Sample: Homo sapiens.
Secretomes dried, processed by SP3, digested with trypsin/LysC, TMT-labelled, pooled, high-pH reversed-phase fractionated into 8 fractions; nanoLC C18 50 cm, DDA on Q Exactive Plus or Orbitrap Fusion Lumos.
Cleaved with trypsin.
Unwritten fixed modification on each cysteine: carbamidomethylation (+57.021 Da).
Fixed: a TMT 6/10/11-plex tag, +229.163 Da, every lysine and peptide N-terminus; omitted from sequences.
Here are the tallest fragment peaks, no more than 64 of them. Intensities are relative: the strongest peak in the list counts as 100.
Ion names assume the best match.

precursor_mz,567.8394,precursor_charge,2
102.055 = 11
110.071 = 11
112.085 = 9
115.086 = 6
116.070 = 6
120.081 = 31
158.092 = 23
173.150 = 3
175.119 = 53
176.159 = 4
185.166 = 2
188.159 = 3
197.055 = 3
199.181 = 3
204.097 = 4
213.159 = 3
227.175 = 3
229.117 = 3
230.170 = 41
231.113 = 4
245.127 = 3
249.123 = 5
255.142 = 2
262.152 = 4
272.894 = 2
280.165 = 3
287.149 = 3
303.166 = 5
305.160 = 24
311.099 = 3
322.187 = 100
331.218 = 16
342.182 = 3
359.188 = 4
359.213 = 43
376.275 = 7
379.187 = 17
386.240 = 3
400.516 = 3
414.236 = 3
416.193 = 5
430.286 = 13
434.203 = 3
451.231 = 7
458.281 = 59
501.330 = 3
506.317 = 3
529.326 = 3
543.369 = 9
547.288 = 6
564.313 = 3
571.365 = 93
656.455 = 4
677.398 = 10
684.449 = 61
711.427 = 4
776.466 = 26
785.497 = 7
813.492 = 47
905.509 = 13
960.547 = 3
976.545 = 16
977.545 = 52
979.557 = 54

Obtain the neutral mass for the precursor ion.
1133.664 Da, the result of (m/z minus 1.00728) times 2.

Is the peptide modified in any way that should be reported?
Nope.

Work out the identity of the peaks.
Imm-E (102.055) | Imm-R-NH3 (112.085) | Imm-F (120.081) | y1-NH3 (158.092) | y1 (175.119) | internal-VL-CO (185.166) | internal-LL-CO (199.181) | internal-VL (213.159) | internal-LL (227.175) | intact tag (230.170) | y2-NH3 (305.160) | y2 (322.187) | a1 (331.218) | b1 (359.213) | a2 (430.286) | y3-NH3 (434.203) | y3 (451.231) | b2 (458.281) | a3 (543.369) | y4-NH3 (547.288) | y4 (564.313) | b3 (571.365) | a4 (656.455) | y5 (677.398) | b4 (684.449) | y6 (776.466) | a5 (785.497) | b5 (813.492)

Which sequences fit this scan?
EVLLEFR
Assignment confidence: confident

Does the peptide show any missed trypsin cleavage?
There are none.

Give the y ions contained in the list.
y1, y2, y3, y4, y5 and y6.

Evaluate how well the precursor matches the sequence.
Using the theoretical m/z of 567.8397, one obtains an error of -0.4 ppm.

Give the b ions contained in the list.
b1, b2, b3, b4 and b5.